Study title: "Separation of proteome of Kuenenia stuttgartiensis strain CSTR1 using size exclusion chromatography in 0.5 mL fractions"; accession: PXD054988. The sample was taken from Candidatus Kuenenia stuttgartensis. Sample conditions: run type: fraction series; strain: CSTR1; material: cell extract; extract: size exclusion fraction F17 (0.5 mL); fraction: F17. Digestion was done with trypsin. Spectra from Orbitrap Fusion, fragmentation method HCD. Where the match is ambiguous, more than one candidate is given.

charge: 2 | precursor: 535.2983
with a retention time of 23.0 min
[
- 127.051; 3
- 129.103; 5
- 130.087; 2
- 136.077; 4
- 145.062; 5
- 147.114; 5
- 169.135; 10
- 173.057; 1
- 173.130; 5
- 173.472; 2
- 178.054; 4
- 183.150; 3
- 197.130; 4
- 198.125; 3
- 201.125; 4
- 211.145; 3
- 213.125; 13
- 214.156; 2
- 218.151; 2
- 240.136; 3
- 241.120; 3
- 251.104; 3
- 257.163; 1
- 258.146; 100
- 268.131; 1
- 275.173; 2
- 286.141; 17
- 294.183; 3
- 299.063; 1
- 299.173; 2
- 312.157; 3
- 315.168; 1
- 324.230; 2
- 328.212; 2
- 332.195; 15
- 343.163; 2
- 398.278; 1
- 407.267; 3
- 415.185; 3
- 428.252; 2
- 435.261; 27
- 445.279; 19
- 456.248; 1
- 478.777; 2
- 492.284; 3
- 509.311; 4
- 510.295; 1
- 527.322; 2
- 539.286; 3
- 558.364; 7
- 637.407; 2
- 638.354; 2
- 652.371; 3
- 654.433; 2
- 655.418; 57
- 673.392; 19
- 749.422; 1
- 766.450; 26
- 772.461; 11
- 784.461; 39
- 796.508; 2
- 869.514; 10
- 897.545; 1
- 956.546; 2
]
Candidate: [Carbamidomethyl]-DIEPILGQK (confidence 85%); or D[Carbamidomethyl]IEPILGQK (confidence 5%)
Theoretical neutral mass: 1068.5815 Da
Precursor mass error: +0.5 ppm
Cleavages seen: 8 of 8
Source protein: Putative UDP-glucose 4-epimerase (RmlB, Q1Q482)
Taxon: Kuenenia stuttgartiensis
Precursor neutral mass: 1068.582 Da
Residues the ladder does not order: none
Fragment annotation (top candidate):
[
- 127.051; 3 "?"
- 129.103; 5 "y1-18"
- 130.087; 2 "y1-17"
- 136.077; 4 "?"
- 145.062; 5 "a1"
- 147.114; 5 "y1"
- 169.135; 10 "?"
- 173.057; 1 "b1"
- 173.130; 5 "?"
- 173.472; 2 "?"
- 178.054; 4 "?"
- 183.150; 3 "int(PI-28)"
- 197.130; 4 "?"
- 198.125; 3 "?"
- 201.125; 4 "?"
- 211.145; 3 "int(PI)"
- 213.125; 13 "?"
- 214.156; 2 "?"
- 218.151; 2 "?"
- 240.136; 3 "?"
- 241.120; 3 "?"
- 251.104; 3 "?"
- 257.163; 1 "y2-18"
- 258.146; 100 "a2"
- 268.131; 1 "b2-18"
- 275.173; 2 "y2"
- 286.141; 17 "b2"
- 294.183; 3 "?"
- 299.063; 1 "?"
- 299.173; 2 "int(LGQ)"
- 312.157; 3 "?"
- 315.168; 1 "y3-17"
- 324.230; 2 "int(PIL)"
- 328.212; 2 "y6^2"
- 332.195; 15 "y3"
- 343.163; 2 "?"
- 398.278; 1 "?"
- 407.267; 3 "?"
- 415.185; 3 "b3"
- 428.252; 2 "y4-17"
- 435.261; 27 "?"
- 445.279; 19 "y4"
- 456.248; 1 "?"
- 478.777; 2 "?"
- 492.284; 3 "?"
- 509.311; 4 "int(PILGQ)"
- 510.295; 1 "?"
- 527.322; 2 "?"
- 539.286; 3 "?"
- 558.364; 7 "y5"
- 637.407; 2 "?"
- 638.354; 2 "?"
- 652.371; 3 "?"
- 654.433; 2 "?"
- 655.418; 57 "y6"
- 673.392; 19 "?"
- 749.422; 1 "?"
- 766.450; 26 "y7-18"
- 772.461; 11 "?"
- 784.461; 39 "y7"
- 796.508; 2 "?"
- 869.514; 10 "?"
- 897.545; 1 "y8"
- 956.546; 2 "?"
]